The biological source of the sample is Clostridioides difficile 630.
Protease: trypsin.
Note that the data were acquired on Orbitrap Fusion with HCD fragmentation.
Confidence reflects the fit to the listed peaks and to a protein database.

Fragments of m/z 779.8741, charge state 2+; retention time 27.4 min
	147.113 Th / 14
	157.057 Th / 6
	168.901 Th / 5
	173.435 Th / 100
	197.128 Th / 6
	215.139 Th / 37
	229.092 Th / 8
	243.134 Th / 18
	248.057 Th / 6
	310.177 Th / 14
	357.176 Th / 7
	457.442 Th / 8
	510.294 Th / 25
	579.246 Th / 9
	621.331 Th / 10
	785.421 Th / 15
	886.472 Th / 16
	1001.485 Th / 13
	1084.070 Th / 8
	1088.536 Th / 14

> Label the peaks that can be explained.
147.113  y1
310.177  y2
510.294  y4
785.421  y6
886.472  y7
1001.485  y8
1088.536  y9
243.134  b2
357.176  b3
621.331  y5-NH3
215.139  a2
229.092  int NN

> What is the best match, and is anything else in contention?
LENNSDTFQSLYK
Confidence in the match: 99%